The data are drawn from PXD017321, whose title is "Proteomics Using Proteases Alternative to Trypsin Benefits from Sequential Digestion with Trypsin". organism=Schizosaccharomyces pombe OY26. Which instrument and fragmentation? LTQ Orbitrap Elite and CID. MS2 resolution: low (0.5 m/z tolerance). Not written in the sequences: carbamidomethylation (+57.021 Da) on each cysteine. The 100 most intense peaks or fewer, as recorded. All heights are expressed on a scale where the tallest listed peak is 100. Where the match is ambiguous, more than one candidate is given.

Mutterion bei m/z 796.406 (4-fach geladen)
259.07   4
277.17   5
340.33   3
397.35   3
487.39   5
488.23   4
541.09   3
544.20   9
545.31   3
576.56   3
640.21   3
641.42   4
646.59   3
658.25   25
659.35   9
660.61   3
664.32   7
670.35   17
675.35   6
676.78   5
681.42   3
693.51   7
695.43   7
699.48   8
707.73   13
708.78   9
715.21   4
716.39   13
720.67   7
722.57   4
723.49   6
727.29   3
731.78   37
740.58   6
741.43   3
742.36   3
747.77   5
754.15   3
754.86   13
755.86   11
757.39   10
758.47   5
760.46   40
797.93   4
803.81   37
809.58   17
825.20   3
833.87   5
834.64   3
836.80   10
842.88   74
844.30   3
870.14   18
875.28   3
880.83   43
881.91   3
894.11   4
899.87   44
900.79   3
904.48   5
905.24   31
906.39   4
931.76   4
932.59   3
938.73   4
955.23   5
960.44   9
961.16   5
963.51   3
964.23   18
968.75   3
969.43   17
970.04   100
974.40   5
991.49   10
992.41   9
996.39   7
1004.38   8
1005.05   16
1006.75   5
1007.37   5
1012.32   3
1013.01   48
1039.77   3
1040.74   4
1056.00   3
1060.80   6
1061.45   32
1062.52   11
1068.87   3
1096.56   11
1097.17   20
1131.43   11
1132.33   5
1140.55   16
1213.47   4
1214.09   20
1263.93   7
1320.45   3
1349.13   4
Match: LLKHLTVCDAAEEADAAKALASFVNGPIEE - 0.99
PTMs: only the fixed ones
Calculated mass: 3181.5965 Da
Intensity explained: 51%
Bond coverage: 12 of 29
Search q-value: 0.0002
Protein match: Elongation factor 3 (tef3, O94489)
Location: 17-46
Species: Schizosaccharomyces pombe
Precursor neutral mass: 3181.595 Da
Annotated peaks: 259.07 = y2-H2O, 277.17 = y2, 487.39 = y4, 544.20 = y5, 545.31 = y5 13C, 658.25 = y6, 659.35 = y6 13C, 670.35 = b19+++, 707.73 = b20+++, 731.78 = b21+++, 757.39 = y7, 758.47 = y7 13C, 760.46 = b22+++, 809.58 = b23+++, 833.87 = b15++, 842.88 = b24+++ or y17-H2O++, 880.83 = b25+++, 899.87 = b26+++, 904.48 = y8, 905.24 = b17++, 960.44 = b18-NH3++ or b18-H2O++, 991.49 = y9, 1004.38 = b19++, 1013.01 = b29+++, 1061.45 = b20++, 1096.56 = b21++, 1131.43 = b22-H2O++ or b22-NH3++, 1140.55 = b22++, 1214.09 = b23++